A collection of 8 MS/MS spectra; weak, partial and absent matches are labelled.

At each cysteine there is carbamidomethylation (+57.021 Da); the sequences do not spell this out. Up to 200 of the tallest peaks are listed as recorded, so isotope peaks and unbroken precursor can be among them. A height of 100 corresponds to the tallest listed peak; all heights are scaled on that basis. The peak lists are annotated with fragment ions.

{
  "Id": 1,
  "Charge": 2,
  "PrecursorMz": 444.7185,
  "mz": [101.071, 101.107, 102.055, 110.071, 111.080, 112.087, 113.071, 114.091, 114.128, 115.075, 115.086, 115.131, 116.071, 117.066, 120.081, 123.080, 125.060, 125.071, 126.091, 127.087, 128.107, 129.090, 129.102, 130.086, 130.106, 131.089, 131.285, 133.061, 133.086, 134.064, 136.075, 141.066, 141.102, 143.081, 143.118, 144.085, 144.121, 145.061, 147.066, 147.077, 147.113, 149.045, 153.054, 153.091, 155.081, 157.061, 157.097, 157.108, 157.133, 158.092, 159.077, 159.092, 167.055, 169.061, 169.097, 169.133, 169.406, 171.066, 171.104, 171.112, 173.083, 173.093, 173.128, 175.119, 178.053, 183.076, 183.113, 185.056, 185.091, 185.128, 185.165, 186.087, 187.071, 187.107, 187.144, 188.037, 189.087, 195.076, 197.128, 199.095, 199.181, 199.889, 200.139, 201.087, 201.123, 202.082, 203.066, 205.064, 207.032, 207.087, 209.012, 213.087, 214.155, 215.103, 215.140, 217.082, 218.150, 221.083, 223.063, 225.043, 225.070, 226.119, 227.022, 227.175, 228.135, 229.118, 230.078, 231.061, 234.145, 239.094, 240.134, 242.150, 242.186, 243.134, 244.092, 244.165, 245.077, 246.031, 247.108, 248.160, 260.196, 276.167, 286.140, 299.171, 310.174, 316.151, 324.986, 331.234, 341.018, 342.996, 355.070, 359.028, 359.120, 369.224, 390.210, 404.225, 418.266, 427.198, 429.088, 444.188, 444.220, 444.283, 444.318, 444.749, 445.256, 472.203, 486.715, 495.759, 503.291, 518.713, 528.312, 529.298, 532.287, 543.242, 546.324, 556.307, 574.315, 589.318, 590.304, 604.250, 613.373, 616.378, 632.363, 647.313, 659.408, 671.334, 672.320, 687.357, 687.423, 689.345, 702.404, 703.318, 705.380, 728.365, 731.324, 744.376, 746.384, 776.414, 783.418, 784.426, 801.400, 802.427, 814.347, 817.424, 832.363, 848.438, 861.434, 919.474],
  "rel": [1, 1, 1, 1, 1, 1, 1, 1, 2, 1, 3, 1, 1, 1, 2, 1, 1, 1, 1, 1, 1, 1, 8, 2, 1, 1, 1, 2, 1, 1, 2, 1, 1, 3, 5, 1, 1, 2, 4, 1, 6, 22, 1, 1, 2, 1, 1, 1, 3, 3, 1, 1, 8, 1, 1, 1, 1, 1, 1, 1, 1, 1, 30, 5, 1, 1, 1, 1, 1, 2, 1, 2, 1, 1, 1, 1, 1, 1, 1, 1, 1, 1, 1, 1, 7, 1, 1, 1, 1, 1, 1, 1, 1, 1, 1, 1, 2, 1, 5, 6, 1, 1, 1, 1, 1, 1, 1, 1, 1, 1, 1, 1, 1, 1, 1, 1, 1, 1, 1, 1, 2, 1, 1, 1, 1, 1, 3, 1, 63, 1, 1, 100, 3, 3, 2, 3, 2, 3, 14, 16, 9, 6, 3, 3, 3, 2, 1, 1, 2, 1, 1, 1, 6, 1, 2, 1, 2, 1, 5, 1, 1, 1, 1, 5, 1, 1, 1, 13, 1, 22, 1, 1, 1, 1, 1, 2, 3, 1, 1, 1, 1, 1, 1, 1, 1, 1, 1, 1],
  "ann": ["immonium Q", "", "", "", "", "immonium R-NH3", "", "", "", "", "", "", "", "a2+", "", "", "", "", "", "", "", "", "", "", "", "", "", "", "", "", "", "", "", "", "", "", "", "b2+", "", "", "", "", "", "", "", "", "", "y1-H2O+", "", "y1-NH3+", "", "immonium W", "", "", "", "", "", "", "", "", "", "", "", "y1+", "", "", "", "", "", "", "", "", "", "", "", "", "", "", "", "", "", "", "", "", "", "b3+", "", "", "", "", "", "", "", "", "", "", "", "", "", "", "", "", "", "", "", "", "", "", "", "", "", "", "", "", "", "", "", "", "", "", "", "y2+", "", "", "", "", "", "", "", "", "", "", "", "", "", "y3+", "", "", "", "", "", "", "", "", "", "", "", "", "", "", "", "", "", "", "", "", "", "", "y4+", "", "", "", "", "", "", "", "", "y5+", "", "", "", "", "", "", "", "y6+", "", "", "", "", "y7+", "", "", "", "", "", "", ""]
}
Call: SGGPWQTR [fairly high]
Elemental formula: C38H57N13O12

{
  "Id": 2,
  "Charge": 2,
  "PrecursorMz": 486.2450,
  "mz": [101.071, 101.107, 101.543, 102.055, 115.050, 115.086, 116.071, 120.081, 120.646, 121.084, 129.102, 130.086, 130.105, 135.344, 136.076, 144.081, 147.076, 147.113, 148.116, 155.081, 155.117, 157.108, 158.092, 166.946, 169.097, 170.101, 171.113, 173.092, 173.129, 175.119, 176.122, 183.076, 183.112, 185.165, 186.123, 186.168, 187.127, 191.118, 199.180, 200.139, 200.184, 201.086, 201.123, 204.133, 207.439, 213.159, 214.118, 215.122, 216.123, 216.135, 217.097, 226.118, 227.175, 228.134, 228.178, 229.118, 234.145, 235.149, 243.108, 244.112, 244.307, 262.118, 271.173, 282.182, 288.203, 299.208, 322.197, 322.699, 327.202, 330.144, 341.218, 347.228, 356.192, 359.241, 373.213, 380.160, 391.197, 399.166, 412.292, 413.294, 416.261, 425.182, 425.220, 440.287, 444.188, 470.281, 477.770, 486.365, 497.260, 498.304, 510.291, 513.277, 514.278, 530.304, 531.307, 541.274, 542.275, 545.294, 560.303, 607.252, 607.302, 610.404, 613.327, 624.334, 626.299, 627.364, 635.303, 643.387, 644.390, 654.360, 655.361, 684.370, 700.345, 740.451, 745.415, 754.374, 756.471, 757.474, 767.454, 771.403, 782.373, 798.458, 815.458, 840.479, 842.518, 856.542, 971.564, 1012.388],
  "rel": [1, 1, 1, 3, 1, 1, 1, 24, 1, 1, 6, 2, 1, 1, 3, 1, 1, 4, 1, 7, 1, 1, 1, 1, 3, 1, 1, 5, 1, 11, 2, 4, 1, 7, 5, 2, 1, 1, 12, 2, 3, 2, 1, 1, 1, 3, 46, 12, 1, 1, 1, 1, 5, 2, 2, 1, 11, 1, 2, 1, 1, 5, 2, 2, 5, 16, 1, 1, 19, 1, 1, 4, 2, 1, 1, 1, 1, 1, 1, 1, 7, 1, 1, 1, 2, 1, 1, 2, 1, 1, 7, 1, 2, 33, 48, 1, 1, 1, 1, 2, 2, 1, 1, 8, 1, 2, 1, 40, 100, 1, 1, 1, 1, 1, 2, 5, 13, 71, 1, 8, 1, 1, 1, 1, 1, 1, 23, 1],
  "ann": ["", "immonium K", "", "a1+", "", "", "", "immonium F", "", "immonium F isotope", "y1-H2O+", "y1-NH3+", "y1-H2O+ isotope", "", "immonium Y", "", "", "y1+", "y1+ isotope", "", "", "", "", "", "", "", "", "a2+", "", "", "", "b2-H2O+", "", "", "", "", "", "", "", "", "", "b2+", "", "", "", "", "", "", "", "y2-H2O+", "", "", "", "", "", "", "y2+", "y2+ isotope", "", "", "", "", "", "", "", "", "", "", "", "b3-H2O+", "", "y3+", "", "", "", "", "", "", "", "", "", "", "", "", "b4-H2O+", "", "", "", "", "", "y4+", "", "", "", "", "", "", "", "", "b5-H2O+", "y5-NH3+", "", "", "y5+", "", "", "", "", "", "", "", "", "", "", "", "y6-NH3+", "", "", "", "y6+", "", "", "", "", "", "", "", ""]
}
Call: EAFNYLSK [fairly high]
Elemental formula: C45H66N10O14

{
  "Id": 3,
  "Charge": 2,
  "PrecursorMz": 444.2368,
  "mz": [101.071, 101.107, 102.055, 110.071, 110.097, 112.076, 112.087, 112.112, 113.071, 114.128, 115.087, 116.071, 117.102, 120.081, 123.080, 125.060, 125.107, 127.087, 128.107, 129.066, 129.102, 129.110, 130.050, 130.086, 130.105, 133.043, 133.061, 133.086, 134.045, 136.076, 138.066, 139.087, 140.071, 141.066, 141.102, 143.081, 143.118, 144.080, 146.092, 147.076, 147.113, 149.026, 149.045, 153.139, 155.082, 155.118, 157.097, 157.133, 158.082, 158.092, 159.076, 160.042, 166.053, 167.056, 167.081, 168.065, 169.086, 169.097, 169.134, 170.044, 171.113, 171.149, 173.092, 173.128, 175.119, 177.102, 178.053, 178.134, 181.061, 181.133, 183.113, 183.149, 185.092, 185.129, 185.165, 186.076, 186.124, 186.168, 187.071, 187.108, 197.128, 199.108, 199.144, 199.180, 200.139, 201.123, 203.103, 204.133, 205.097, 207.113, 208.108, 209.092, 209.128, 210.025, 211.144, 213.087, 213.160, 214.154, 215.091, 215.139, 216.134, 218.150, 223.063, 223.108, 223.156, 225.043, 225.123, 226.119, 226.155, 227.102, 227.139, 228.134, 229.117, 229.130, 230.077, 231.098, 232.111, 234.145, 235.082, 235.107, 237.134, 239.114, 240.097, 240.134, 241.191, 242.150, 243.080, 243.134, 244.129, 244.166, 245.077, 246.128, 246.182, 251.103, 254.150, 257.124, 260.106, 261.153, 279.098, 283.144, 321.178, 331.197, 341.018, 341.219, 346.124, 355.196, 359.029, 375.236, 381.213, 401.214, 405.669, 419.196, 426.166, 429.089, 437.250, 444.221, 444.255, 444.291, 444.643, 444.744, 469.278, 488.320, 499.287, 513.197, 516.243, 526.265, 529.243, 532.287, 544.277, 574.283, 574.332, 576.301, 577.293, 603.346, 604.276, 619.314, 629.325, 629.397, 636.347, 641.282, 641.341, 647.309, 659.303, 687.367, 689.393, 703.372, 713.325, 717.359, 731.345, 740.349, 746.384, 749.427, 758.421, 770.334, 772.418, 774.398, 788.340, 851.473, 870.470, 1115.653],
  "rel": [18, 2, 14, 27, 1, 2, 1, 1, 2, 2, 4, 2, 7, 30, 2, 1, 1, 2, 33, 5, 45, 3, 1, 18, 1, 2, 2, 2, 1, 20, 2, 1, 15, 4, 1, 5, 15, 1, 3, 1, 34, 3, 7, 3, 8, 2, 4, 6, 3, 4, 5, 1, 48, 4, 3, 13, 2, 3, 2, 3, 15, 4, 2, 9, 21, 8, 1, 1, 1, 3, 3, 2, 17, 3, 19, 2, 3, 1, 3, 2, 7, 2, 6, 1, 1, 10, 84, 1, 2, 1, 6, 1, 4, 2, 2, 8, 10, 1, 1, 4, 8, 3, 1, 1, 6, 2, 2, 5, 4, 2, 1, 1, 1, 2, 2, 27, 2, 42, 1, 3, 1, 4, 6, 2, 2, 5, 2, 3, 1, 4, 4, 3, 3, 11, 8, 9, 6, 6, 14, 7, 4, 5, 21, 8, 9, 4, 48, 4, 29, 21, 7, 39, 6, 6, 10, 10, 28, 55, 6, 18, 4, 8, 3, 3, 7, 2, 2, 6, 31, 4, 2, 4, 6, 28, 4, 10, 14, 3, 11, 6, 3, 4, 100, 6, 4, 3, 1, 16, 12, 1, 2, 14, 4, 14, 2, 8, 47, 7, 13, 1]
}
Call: unassigned

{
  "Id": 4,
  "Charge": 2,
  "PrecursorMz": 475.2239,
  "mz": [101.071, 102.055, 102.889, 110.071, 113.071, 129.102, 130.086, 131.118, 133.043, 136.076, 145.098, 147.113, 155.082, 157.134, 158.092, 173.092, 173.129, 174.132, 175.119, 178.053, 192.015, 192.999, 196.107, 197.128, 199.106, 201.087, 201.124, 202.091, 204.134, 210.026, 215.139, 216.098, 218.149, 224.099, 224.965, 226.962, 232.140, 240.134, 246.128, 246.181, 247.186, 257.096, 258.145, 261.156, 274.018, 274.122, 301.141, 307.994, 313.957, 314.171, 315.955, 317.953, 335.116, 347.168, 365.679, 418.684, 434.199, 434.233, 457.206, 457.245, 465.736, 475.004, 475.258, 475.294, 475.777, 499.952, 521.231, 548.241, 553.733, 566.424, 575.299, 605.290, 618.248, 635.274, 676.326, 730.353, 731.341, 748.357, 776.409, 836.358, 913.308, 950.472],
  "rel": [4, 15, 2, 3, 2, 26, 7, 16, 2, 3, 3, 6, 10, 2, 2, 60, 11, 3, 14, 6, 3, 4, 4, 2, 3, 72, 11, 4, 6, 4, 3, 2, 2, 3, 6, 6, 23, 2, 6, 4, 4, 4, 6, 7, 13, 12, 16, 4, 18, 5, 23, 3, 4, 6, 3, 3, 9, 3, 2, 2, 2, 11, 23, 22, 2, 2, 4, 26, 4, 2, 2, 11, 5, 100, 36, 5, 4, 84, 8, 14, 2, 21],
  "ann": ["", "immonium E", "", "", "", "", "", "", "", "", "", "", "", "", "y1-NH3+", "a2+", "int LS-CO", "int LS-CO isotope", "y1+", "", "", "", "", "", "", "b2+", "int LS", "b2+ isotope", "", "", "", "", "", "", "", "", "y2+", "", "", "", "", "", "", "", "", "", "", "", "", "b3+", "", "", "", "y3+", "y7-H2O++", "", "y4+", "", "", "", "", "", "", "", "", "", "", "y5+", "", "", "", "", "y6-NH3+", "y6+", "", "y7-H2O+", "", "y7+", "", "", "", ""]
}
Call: AELSNSDGR selected as M+1 [fairly high]
Elemental formula: C36H61N13O17

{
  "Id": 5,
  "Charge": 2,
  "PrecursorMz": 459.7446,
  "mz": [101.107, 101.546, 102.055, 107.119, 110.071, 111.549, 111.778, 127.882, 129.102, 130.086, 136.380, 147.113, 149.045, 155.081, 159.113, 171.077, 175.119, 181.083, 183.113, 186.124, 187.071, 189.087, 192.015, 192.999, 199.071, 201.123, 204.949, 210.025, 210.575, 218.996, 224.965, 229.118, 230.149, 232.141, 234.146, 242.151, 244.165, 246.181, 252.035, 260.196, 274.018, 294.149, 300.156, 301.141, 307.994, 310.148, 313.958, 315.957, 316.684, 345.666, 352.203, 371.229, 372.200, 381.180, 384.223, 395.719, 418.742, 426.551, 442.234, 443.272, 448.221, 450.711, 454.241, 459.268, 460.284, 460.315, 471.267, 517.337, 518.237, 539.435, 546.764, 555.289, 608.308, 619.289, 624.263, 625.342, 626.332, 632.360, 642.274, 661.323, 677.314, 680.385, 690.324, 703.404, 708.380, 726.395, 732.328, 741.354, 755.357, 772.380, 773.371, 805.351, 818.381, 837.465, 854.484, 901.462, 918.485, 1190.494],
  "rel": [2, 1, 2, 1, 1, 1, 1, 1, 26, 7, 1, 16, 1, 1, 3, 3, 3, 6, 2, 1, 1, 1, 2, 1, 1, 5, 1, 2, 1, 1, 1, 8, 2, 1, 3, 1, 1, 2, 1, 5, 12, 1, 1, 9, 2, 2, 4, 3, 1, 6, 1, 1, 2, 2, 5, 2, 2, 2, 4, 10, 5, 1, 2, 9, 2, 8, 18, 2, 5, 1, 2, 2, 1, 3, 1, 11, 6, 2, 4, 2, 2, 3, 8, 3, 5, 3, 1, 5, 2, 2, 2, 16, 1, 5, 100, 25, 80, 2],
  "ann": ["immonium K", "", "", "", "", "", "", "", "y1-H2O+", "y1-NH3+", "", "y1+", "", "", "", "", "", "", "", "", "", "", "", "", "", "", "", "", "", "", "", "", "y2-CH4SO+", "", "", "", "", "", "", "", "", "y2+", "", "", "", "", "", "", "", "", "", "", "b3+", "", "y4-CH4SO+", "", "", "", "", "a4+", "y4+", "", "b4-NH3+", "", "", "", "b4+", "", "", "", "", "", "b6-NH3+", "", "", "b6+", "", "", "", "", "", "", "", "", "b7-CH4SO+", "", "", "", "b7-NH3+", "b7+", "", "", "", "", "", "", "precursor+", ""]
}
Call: RTNVPGM[+15.9949]K [medium]

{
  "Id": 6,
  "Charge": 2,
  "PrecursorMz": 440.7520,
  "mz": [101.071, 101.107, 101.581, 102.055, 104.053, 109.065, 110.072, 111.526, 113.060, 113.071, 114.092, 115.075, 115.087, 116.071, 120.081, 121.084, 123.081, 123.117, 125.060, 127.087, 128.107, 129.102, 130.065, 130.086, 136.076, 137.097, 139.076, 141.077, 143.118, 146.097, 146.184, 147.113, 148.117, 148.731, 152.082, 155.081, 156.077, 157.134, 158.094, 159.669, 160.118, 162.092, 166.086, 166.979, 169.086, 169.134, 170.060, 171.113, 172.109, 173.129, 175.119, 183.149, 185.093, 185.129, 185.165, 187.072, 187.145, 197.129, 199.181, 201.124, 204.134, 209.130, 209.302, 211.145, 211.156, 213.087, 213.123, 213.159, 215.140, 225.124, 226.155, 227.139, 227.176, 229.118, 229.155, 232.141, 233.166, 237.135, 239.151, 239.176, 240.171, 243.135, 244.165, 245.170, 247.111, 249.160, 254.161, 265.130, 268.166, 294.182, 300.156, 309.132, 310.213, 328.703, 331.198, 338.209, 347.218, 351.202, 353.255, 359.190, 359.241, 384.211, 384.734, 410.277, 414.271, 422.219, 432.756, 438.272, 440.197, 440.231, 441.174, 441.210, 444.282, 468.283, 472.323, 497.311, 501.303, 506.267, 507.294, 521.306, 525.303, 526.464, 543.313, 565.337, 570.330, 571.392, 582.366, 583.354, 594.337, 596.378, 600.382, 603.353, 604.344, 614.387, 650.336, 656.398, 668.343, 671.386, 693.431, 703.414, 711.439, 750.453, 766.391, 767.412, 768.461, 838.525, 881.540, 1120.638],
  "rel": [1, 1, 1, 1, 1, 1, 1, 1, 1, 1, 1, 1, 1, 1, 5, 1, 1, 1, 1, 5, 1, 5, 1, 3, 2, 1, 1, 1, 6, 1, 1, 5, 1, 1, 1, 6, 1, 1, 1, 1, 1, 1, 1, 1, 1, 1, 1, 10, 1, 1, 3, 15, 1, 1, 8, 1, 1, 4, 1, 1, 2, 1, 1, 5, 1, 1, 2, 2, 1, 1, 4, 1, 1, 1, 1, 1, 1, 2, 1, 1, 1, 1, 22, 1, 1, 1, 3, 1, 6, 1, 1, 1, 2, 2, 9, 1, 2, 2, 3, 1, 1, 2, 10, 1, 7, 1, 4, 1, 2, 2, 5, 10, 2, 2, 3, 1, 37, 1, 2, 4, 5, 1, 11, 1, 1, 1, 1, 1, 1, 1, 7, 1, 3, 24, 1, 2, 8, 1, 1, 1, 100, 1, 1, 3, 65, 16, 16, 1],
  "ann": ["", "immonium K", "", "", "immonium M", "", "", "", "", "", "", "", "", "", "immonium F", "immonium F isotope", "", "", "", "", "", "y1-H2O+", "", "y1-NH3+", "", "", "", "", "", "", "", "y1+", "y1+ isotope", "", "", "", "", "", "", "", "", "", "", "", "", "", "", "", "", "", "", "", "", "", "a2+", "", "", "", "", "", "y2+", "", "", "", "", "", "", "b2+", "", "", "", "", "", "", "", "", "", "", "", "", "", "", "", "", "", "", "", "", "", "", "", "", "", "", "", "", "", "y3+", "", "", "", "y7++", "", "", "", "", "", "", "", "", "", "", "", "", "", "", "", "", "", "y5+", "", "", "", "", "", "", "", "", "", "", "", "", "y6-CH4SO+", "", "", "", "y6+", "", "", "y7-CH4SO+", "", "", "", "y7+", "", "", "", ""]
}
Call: IVM[+15.9949]GLFGK [fairly high]
Elemental formula: C41H69N9O10S

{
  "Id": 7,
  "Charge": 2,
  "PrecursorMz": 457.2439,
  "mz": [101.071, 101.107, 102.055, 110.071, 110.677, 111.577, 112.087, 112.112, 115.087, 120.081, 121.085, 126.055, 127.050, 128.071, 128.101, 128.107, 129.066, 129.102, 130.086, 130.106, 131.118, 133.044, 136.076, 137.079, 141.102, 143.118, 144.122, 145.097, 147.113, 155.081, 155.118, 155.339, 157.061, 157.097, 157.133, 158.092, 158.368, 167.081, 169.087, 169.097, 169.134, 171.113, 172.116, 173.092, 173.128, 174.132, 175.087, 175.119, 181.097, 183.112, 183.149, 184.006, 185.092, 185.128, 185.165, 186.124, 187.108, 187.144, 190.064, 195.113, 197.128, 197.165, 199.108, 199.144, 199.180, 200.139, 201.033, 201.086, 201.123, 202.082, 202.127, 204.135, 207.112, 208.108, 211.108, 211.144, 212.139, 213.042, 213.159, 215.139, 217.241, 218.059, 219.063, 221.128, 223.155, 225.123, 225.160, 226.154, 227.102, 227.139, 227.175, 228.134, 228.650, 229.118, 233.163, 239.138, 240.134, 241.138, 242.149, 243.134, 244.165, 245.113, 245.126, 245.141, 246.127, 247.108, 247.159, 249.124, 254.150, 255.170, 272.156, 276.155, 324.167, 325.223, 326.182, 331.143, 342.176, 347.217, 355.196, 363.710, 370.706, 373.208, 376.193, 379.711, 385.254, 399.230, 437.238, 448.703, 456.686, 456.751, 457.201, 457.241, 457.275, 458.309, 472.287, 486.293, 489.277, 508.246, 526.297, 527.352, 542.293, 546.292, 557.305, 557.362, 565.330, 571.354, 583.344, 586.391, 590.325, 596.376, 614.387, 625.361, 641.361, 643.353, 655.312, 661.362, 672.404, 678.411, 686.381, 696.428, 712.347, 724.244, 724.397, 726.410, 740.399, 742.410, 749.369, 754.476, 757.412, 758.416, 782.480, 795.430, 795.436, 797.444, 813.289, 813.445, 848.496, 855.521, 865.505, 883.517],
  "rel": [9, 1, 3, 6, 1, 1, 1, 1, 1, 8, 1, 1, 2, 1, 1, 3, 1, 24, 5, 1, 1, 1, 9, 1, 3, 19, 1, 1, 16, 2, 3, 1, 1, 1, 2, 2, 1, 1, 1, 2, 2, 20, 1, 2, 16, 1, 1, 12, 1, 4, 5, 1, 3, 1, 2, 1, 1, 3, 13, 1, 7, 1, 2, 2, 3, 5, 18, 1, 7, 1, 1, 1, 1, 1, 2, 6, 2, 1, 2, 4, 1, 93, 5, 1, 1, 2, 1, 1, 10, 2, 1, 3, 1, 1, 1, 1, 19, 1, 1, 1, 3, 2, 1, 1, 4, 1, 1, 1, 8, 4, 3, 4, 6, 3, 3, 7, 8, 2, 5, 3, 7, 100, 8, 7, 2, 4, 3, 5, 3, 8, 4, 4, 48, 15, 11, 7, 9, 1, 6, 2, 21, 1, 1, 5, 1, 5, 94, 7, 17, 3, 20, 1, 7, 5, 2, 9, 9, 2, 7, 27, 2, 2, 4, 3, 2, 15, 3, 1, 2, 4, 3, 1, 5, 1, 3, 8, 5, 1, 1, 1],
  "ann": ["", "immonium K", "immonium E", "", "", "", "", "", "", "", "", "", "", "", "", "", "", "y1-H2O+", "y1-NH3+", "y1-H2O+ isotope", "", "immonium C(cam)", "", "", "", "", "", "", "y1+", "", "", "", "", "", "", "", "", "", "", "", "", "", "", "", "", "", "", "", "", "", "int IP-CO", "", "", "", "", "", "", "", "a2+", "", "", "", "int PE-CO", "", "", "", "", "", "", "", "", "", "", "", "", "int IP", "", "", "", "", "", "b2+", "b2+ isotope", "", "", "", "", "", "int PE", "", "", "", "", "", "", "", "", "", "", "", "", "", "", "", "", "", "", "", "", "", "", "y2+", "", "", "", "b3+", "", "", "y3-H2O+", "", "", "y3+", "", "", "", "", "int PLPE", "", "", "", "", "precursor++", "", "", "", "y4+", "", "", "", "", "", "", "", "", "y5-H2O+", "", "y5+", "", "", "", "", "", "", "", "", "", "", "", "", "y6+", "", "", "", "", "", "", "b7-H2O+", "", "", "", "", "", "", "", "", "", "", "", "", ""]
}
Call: GCIPLPEK [fairly high]
Elemental formula: C40H68N10O12S

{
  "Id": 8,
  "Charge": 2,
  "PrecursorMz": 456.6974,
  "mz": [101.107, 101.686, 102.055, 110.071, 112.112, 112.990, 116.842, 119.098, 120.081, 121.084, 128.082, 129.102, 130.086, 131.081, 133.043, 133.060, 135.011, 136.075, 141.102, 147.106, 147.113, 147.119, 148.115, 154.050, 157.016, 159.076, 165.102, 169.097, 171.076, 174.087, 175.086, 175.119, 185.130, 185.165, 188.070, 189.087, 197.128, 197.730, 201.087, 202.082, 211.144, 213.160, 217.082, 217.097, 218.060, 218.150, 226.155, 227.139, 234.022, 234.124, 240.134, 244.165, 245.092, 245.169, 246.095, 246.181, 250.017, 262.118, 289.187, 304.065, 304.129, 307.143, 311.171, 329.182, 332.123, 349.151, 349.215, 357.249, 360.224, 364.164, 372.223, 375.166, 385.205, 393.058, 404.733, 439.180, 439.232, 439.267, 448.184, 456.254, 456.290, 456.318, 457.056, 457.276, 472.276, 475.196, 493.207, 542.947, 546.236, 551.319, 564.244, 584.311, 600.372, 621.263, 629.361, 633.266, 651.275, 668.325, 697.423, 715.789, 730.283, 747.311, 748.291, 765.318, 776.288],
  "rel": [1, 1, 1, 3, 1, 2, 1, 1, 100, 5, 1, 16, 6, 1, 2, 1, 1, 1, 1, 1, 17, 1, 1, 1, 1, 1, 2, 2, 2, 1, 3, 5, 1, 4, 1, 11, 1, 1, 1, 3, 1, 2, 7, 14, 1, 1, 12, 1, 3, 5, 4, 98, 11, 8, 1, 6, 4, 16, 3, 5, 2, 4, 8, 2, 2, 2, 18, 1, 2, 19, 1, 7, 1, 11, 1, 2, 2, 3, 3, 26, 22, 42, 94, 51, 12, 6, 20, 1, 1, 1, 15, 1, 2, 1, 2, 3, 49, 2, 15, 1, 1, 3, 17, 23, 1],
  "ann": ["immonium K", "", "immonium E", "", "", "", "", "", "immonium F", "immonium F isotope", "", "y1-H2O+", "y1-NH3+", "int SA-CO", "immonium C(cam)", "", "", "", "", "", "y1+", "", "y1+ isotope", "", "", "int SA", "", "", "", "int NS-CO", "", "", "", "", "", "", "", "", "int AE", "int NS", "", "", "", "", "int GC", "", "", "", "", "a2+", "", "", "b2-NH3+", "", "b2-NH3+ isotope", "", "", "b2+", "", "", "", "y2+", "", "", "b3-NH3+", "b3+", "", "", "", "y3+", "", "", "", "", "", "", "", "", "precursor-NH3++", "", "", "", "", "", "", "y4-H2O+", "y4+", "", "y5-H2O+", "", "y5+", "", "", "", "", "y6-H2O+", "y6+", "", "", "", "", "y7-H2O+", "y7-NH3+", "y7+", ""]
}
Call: FNSAEGCK [high]
Elemental formula: C37H57N11O14S

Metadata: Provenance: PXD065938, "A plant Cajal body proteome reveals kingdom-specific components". Organism of origin: Nicotiana benthamiana. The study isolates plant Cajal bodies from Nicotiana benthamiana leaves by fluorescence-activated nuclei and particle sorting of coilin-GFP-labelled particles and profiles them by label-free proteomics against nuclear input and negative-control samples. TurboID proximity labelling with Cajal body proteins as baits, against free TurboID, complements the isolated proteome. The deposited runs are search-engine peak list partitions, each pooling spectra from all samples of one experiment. The enzyme used for digestion was trypsin. The peak lists were processed by MaxQuant, which moves fragments of known charge to their 1+ m/z.